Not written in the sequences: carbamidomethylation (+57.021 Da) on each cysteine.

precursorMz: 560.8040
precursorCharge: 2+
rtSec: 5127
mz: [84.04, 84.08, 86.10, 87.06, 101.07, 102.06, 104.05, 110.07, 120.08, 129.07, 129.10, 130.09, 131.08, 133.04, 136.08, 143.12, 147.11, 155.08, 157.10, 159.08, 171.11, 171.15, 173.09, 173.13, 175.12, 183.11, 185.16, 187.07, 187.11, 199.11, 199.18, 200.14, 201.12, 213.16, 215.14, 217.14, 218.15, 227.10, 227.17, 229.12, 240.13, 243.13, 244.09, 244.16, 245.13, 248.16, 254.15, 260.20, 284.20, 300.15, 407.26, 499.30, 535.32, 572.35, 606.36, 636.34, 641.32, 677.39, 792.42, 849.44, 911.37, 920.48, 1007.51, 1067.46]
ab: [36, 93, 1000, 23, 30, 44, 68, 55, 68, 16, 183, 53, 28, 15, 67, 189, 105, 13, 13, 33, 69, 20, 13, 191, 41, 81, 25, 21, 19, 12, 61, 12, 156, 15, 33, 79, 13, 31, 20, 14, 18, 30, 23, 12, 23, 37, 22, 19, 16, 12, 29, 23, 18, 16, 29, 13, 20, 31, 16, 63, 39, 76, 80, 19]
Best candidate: ISAGDAAQFLK (high, 99%)
PTMs: none
Monoisotopic mass: 1119.5924 Da
Explained intensity: 67%
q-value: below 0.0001
From protein: Epidermal growth factor receptor substrate 15-like 1 (LOC115572394, A0A671YVW7)
Protein positions: 32-42
Protein's organism: Sparus aurata
Order not fixed by the main ion series: none
Ion assignments:
- 84.04: Q-NH3 immonium
- 84.08: K-NH3 immonium
- 86.10: L/I immonium
- 101.07: Q immonium
- 120.08: F immonium
- 129.07: AG internal
- 129.10: y1-H2O
- 130.09: y1-NH3
- 131.08: SA-CO internal
- 147.11: y1
- 159.08: SA internal
- 173.13: a2
- 183.11: b2-H2O
- 187.07: DA internal
- 201.12: b2
- 244.09: AGD internal
- 244.16: a3
- 254.15: b3-H2O
- 260.20: y2
- 407.26: y3
- 535.32: y4
- 606.36: y5
- 677.39: y6
- 792.42: y7
- 849.44: y8
- 920.48: y9
- 1007.51: y10

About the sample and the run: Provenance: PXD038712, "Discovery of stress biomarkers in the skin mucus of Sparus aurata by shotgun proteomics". Origin (species): Sparus aurata. Sample details: material: skin mucus; treatment: hypoxia. Proteolytic enzyme: trypsin. Instrument for these spectra: Q Exactive.